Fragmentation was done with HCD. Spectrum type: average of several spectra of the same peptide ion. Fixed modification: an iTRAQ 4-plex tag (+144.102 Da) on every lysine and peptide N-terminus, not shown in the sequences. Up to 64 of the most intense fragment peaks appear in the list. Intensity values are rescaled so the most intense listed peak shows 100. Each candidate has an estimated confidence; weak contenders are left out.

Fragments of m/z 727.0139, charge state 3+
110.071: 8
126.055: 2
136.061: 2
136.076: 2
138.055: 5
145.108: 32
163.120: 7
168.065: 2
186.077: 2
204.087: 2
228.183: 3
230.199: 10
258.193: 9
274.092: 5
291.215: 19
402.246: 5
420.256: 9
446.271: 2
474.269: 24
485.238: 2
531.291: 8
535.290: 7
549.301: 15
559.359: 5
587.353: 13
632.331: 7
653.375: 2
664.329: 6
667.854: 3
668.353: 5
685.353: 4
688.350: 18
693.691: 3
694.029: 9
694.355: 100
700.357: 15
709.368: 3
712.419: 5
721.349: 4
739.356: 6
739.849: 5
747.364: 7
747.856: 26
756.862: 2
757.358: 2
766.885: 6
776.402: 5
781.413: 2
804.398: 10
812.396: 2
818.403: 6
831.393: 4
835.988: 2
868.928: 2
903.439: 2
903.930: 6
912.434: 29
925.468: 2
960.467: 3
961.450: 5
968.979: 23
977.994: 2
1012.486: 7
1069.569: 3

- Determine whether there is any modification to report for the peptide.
  Yes. What should be reported: phosphorylation on T12.

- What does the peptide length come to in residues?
  The peptide has 16 residues.

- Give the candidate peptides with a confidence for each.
  ISEIPNRDGHAT[Phospho]DEEK 0.99

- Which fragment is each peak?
  prec-H3PO4+++ 694.36, whole tag 145.11, y15-H3PO4++ 912.43, y12-H3PO4++ 747.86, b3 474.27, y1 291.22, y3 549.30, b4 587.35, y13-H3PO4++ 804.40, a1 230.20, b1 258.19, y2 420.26, y3-H2O 531.29, imm. H 110.07, y8-H3PO4 1012.49, b10++ 632.33, b8++ 535.29, y5-H3PO4 747.36, y4 664.33, b13-H3PO4++ 766.89, y6-H3PO4 818.40, y2-H2O 402.25, a4 559.36, b14-H3PO4++ 831.39, prec-NH3+++ 721.35, b8 1069.57, b12-H3PO4++ 709.37, b11++ 667.85, y14-H3PO4++ 868.93, a3 446.27, b6-NH3 781.41